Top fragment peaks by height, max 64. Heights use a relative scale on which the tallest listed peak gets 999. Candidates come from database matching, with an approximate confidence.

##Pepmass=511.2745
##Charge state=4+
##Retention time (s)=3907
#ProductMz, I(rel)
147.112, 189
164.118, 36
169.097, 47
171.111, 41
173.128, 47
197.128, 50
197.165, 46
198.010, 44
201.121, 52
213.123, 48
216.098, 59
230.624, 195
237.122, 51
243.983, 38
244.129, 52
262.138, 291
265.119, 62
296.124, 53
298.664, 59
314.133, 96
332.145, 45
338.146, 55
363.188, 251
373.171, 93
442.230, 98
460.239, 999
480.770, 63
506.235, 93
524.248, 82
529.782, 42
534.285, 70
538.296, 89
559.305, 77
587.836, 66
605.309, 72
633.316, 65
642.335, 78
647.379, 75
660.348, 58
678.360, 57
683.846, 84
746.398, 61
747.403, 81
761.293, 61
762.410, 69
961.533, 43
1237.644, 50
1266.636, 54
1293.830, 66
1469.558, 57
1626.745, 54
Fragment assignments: 460.239: y4, 262.138: y2, 363.188: y3, 230.624: y4²⁺, 147.112: y1, 442.230: y4-H2O, 314.133: int(PTD), 642.335: b10²⁺, 559.305: y5, 647.379: b5, 534.285: b4, 762.410: b6, 633.316: b10-H2O²⁺, 265.119: int(TY), 660.348: y6, 1266.636: b10-NH3, 296.124: int(PTD-H2O), 201.121: int(VT), 244.129: y2-H2O, 237.122: int(TY-CO), 197.128: int(VP), 173.128: int(VT-CO)
Candidate peptides:
1) KIEYLDKTYEVTVPTDK - near certain, 99%
Mods: none; Molecular formula: C93H148N20O31; Theoretical neutral mass: 2041.0619 Da; Precursor mass error: +3.4 ppm; Share of listed intensity explained: 64%; Bond coverage: 10 of 16; Organism: Bacillus subtilis

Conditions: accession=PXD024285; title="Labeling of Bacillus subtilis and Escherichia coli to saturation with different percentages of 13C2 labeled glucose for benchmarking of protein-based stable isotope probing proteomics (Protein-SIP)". Species listed for the study: Escherichia coli and Bacillus subtilis subsp. subtilis 6051-HGW. Conditions of this sample: strain: ATCC 6051; material: cells; medium: Bacillus minimal medium with glucose; treatment: glucose-2-13C labeling; dose: 0% 13C2 glucose (natural abundance). The digesting enzyme was trypsin. Setup: Q Exactive Plus, HCD.